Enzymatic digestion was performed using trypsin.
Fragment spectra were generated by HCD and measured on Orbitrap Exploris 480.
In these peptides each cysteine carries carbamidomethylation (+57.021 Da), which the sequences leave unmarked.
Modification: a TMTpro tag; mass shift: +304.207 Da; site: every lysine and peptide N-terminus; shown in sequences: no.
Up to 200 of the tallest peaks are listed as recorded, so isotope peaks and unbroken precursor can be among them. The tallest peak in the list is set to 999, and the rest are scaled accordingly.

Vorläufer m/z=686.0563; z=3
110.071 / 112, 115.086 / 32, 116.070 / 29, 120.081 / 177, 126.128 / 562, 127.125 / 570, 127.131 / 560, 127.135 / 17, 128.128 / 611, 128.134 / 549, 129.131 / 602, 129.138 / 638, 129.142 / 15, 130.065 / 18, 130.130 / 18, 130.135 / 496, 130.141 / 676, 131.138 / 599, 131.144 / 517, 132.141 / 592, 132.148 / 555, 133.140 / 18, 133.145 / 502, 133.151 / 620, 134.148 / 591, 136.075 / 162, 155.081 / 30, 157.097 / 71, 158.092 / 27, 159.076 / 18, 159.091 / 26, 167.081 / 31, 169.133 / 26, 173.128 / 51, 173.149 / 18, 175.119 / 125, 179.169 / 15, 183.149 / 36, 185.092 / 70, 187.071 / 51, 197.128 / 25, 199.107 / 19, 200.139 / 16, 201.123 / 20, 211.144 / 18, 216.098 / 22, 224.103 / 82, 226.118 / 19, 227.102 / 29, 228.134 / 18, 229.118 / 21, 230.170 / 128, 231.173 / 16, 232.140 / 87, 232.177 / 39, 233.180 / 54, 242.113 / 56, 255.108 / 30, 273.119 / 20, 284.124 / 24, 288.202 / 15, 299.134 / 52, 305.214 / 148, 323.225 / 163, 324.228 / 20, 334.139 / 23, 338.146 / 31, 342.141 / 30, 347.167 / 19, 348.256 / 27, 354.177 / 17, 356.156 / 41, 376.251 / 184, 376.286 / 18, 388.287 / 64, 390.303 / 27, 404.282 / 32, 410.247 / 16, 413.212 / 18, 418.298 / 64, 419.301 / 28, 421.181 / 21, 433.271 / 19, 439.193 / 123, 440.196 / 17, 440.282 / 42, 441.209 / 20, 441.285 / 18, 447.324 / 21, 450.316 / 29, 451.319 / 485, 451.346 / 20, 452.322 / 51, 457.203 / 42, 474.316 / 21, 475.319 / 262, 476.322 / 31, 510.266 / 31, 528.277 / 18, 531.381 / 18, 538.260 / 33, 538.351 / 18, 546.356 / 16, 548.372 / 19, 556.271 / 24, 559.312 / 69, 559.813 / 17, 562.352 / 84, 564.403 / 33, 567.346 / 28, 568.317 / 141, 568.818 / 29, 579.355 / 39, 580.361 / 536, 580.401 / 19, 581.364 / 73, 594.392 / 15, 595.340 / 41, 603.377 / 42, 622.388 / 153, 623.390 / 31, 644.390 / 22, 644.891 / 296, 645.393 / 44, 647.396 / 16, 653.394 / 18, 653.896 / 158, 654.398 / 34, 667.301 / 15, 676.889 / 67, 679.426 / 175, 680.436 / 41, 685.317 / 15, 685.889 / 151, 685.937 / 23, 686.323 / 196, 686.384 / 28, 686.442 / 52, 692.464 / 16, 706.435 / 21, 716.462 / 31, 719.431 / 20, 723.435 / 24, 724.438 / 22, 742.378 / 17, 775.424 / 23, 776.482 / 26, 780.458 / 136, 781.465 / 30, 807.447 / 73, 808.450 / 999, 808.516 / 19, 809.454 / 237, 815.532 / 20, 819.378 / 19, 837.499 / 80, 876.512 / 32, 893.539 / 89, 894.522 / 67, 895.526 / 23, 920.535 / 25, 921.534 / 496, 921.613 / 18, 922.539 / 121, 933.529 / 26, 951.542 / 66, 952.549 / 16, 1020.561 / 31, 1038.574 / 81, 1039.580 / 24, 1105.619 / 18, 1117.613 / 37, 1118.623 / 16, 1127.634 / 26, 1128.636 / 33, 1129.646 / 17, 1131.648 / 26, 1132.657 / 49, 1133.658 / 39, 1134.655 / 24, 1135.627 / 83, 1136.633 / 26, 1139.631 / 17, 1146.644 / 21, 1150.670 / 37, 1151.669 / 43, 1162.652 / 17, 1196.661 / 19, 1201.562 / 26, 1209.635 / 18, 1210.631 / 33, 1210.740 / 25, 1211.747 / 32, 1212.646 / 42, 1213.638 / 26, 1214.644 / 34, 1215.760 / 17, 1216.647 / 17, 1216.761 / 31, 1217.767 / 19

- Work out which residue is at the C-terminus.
  Lysine (K)

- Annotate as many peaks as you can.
  451.319 (y1+); 580.361 (y2+); 679.426 (y3+); 837.499 (y5+); 894.522 (y6+); 951.542 (y7+); 1038.574 (y8+); 1135.627 (y9+); 568.317 (y9++); 376.251 (b1+); 475.319 (b2+); 622.388 (b3+); 808.450 (b5+); 921.534 (b6+); 1105.619 (b8+); 562.352 (y2-H2O+); 410.247 (y5-H2O++); 876.512 (y6-H2O+); 933.529 (y7-H2O+); 1020.561 (y8-H2O+); 1117.613 (y9-H2O+); 559.312 (y9-H2O++); 348.256 (a1+); 447.324 (a2+); 594.392 (a3+); 780.458 (a5+); 893.539 (a6+); 157.097 (int. PS-CO); 159.076 (int. GT); 167.081 (int. PS-H2O); 173.128 (int. TV-CO); 183.149 (int. LP-CO); 185.092 (int. PS); 187.071 (int. GE); 201.123 (int. TV); 211.144 (int. LP); 216.098 (int. GGT); 224.103 (int. PSG-H2O); 229.118 (int. VE); 242.113 (int. PSG); 273.119 (int. GGGT); 299.134 (int. PSGG); 334.139 (int. FGE); 356.156 (int. PSGGG); 457.203 (int. PSGGGT); 120.081 (imm. F); 305.214 (intact tag); 126.128 (tag reporter); 127.125 (tag reporter); 127.131 (tag reporter); 127.135 (tag reporter); 128.128 (tag reporter); 128.134 (tag reporter); 129.131 (tag reporter); 129.138 (tag reporter); 129.142 (tag reporter); 130.130 (tag reporter); 130.135 (tag reporter); 130.141 (tag reporter); 131.138 (tag reporter); 131.144 (tag reporter); 132.141 (tag reporter); 132.148 (tag reporter); 133.140 (tag reporter); 133.145 (tag reporter); 133.151 (tag reporter); 134.148 (tag reporter); 452.322 (y1+ isotope); 476.322 (b2+ isotope); 559.813 (y9-H2O++ isotope); 568.818 (y9++ isotope); 581.364 (y2+ isotope); 623.390 (b3+ isotope); 781.465 (a5+ isotope); 809.454 (b5+ isotope); 895.526 (y6+ isotope); 922.539 (b6+ isotope); 952.549 (y7+ isotope); 1039.580 (y8+ isotope); 1118.623 (y9-H2O+ isotope); 1136.633 (y9+ isotope)

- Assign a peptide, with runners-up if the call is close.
  AVFGELPSGGGTVEK
Reliability: very strong, 99%